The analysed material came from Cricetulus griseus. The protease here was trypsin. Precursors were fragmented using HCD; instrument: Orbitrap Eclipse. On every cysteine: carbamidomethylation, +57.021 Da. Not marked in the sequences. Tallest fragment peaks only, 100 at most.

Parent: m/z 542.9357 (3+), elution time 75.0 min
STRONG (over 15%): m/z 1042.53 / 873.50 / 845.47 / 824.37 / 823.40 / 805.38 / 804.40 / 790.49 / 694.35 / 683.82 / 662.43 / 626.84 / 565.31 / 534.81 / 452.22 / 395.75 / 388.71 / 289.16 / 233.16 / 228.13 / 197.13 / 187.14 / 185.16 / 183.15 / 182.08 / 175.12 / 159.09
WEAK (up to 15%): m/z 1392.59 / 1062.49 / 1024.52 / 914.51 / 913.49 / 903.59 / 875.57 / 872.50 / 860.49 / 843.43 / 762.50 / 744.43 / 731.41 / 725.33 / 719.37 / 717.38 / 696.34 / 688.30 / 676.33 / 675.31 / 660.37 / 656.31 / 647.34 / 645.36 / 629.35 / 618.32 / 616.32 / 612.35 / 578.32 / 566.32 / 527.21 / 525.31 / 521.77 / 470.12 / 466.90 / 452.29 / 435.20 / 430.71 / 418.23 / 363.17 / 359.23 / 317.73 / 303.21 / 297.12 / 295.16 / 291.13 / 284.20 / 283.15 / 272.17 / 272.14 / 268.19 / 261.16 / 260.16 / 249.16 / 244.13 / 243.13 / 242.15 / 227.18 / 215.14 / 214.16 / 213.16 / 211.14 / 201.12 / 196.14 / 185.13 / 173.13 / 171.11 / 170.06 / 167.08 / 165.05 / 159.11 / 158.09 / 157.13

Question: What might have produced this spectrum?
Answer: FIKDNWEELYNR (confidence 0.99)

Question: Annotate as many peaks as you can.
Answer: y1 175.12, y2 289.16, y3 452.22, y4 565.31, y5 694.35, y6 823.40, y10²⁺ 683.82, b2 261.16, b5 618.32, b6 804.40, b8 1062.49, y1-NH3 158.09, y2-NH3 272.14, y3-NH3 435.20, y5-H2O 676.33, y6-H2O 805.38, y10-NH3²⁺ 675.31, b4-NH3²⁺ 244.13, a2 233.16, immonium W 159.09